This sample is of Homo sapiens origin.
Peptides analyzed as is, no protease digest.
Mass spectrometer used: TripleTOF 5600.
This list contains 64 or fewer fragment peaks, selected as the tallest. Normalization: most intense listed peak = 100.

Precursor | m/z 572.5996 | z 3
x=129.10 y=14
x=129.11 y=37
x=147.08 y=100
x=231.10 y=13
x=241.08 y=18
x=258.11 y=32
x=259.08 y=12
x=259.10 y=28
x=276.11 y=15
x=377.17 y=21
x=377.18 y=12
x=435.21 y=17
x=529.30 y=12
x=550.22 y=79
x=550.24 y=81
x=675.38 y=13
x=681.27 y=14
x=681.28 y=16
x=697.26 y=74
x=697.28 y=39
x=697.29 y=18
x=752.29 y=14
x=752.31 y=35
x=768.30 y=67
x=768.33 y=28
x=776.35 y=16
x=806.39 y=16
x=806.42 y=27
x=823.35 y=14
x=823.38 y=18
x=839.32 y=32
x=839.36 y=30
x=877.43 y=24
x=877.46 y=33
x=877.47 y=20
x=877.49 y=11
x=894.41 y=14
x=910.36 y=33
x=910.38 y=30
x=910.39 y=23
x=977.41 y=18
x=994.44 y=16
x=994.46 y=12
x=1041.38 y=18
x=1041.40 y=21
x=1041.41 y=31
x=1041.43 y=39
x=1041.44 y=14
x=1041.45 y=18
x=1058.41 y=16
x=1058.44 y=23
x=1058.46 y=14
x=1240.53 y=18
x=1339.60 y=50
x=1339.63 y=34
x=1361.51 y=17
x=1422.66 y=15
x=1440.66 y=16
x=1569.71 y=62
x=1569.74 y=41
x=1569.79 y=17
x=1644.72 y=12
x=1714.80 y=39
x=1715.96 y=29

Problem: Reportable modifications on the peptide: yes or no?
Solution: Modified: yes (oxidation on M5).

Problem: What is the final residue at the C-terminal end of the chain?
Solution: Q = glutamine.

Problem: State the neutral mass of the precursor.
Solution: Multiplying (m/z − 1.00728) by 3 gives a neutral mass of 1714.777 Da.

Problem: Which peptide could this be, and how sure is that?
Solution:
- RYDDM(ox)AAAMKAVTEQ (confidence 0.99)

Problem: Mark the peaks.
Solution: 147.08 [y1], 258.11 [y2-H2O], 259.10 [y2-NH3], 377.17 [y3], 550.22 [b4], 697.26 [b5], 768.30 [b6], 776.35 [b14-H2O²⁺], 806.42 [y7], 839.32 [b7], 877.43 [y8], 910.38 [b8], 977.41 [b9-CH4SO], 1041.41 [b9], 1240.53 [b11], 1339.60 [b12], 1422.66 [b13-H2O], 1440.66 [b13], 1569.71 [b14]

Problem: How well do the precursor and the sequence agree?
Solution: Computed m/z 572.5958, giving +6.7 ppm error.

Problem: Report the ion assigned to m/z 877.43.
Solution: The peak at m/z 877.43 is y8: the last 8 residues (AMKAVTEQ), charge 1+.